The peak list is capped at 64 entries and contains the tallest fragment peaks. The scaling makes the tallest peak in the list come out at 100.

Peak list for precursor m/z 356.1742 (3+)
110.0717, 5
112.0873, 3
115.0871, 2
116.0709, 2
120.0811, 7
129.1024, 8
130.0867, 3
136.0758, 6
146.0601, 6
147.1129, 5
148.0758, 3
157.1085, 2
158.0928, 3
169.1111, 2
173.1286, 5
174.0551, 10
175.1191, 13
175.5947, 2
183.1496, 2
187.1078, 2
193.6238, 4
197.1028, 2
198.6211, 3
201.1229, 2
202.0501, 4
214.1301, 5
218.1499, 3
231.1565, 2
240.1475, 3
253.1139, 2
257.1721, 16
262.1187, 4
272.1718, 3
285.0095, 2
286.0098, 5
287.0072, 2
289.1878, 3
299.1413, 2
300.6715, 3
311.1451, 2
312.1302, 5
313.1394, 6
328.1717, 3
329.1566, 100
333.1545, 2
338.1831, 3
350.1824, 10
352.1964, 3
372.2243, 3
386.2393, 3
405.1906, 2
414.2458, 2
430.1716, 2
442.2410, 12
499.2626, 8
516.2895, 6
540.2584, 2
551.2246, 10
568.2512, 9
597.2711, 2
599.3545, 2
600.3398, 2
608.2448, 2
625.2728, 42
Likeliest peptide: AWAIGFDMR
Assignment confidence: 65%
Could also be: another sequence or form (prob. 35%)
Measured neutral mass: 1065.501 Da
Fragment ions: y1 175.1191, y4 568.2512, y5 625.2728, y5++ 313.1394, b3 329.1566, b4 442.2410, b5 499.2626, y1-H2O 157.1085, y1-NH3 158.0928, y4-NH3 551.2246, y5-NH3 608.2448, b3-H2O 311.1451, a4 414.2458, R-NH3 immonium 112.0873, F immonium 120.0811

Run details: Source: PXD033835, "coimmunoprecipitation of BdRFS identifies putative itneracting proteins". Species: Brachypodium distachyon. The sample: material: leaf; health: healthy; extract: co-immunoprecipitation eluate, in-gel trypsin digest. Digestion enzyme: trypsin. Instrument = Q Exactive HF; fragmentation = HCD.